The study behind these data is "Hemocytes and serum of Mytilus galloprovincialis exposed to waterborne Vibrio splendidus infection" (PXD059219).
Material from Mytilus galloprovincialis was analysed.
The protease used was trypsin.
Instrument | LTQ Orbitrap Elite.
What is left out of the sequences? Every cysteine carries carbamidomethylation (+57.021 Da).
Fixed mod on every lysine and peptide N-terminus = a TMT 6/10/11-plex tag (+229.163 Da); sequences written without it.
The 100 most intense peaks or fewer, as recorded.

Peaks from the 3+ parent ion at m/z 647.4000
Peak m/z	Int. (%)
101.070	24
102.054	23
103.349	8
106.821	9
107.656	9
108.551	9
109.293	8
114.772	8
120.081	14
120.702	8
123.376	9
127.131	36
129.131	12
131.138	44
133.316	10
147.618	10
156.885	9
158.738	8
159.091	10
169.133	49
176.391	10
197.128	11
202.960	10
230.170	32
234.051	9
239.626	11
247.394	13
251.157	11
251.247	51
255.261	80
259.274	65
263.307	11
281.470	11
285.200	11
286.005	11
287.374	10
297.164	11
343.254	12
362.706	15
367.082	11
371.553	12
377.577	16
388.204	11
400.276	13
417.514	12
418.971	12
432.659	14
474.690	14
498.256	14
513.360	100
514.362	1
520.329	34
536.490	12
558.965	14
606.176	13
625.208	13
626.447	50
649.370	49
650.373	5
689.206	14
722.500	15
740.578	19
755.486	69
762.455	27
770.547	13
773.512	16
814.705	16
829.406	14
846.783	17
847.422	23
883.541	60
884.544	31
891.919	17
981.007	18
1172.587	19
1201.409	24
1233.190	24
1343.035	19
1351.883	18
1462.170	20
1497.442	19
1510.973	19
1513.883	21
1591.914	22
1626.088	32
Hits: {"LGLLEQPVVIESGK": "99%"}
Mods: only the fixed ones | Error: +1.1 ppm | Cleavages seen: 9 of 13 | Protein's organism: Mytilus galloprovincialis
What each peak is:
y3 520.329
y4 649.370
y5 762.455
b1 343.254
b2 400.276
b3 513.360
b4 626.447
b5 755.486
b6 883.541
immonium Q 101.070
immonium E 102.054
intact tag 230.170
reporter ion 127.131
reporter ion 129.131
reporter ion 131.138
b3 M+1 514.362
y4 M+1 650.373
b6 M+1 884.544